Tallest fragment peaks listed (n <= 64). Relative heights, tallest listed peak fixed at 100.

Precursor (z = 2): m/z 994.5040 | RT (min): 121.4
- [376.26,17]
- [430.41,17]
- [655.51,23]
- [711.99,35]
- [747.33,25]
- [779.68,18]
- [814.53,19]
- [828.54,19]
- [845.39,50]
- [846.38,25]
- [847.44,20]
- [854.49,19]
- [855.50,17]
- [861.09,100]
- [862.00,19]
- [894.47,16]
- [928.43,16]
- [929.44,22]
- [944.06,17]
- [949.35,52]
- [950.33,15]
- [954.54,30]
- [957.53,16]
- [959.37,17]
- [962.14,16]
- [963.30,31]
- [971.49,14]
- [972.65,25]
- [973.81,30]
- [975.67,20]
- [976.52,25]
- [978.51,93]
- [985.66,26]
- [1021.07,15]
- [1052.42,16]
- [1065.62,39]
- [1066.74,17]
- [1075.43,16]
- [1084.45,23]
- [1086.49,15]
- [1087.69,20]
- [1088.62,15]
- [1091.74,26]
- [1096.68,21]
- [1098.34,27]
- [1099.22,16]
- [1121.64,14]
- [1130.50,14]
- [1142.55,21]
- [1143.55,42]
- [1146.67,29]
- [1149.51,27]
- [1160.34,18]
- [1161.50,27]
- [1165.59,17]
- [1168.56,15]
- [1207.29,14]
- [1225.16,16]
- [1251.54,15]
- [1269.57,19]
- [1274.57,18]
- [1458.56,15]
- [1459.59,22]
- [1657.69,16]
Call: [TMT6plex]-TVVGQ[Deamidated]ITVDMMYGGMR [45%]
Matched peaks:
* 430.41 = b2
* 828.54 = b6
* 845.39 = y7
* 846.38 = y7 isotope
* 929.44 = b7
* 985.66 = precursor-H2O²⁺
* 1143.55 = b9
* 1160.34 = y10
* 1274.57 = b10
* 1459.59 = y13
* 1657.69 = y15

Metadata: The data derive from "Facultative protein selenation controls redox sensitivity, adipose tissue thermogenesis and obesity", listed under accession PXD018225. Organism(s): Mus musculus. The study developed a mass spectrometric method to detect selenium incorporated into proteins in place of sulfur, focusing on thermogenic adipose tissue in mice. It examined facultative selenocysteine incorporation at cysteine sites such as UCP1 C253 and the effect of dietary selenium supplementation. The digesting enzyme was trypsin. Precursors were fragmented using CID; instrument: LTQ Orbitrap Velos. Fragment m/z values are accurate only to about 0.5.